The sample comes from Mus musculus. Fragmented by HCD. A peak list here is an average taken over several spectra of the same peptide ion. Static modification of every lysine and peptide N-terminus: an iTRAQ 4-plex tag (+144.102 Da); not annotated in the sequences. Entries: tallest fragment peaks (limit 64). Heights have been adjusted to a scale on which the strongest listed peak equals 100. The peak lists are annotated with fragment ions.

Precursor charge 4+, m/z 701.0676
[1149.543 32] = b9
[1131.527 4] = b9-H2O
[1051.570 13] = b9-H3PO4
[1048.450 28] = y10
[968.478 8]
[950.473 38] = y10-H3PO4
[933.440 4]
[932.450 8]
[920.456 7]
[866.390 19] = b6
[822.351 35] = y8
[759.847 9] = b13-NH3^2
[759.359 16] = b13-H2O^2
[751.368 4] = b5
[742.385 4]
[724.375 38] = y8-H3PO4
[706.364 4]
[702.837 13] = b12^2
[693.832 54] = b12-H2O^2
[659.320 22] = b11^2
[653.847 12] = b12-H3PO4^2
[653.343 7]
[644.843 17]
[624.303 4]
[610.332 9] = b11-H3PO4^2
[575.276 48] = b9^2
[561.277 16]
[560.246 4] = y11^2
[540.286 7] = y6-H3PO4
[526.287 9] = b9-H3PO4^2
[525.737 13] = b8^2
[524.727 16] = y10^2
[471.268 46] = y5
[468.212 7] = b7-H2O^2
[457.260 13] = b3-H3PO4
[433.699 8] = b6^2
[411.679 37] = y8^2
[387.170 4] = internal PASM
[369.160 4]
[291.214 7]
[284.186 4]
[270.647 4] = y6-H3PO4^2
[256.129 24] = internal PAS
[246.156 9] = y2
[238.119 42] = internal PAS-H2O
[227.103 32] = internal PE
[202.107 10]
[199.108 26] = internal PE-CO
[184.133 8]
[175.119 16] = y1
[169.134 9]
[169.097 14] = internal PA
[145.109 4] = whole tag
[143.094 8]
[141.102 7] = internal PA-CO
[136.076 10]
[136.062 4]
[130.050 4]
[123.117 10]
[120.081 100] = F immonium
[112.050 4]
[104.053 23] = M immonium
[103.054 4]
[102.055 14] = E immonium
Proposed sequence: SRS(ph)PVDSPVPASMFAPEPSS(ph)PGAAR - 85%; else S(ph)RSPVDSPVPASMFAPEPSS(ph)PGAAR - 10%
The fragments leave the site open.
Modified residues: phosphorylation on S3 and phosphorylation on S20 | Chemical formula: C111[13C]3H183N32[15N]O43P2S | Calculated mass: 2800.2414 Da | Backbone bonds with an ion: 12 of 24 | From protein: GTP-binding protein 1 (Gtpbp1, O08582) | Location: 6-30